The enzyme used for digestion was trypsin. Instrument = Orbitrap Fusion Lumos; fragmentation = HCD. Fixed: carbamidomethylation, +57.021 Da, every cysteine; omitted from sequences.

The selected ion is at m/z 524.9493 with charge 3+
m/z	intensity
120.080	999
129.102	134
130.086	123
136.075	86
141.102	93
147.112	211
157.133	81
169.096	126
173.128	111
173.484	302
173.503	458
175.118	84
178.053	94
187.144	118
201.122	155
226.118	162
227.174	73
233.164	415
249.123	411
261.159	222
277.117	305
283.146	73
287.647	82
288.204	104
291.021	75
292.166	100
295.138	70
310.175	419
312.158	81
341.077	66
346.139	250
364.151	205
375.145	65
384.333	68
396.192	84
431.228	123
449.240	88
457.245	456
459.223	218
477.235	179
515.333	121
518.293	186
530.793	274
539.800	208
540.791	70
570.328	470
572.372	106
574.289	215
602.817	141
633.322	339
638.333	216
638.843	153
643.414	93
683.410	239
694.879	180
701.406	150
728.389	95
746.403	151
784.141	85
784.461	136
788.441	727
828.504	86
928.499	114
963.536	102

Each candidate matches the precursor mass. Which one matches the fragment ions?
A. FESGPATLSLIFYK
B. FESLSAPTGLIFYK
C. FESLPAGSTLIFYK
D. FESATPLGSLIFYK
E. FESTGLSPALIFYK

FESLPAGSTLIFYK, labeled C. The number of matched b and y ions is 7 for A, 8 for B, 10 for C, 7 for D and 7 for E.

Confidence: very strong, 99%
Assigned peaks: imm F = 120.080, y1-H2O = 129.102, y1-NH3 = 130.086, imm Y = 136.075, internal-PA-CO = 141.102, y1 = 147.112, internal-PA = 169.096, internal-SL-CO = 173.128, internal-SL = 201.122, internal-PAG = 226.118, internal-LI = 227.174, internal-IF-CO = 233.164, a2 = 249.123, internal-IF = 261.159, b2 = 277.117, y2-H2O = 292.166, y2 = 310.175, b3-H2O = 346.139, b3 = 364.151, a4 = 449.240, y3 = 457.245, b4-H2O = 459.223, b4 = 477.235, y10-H2O++ = 539.800, y4 = 570.328, b5 = 574.289, y5 = 683.410, y6 = 784.461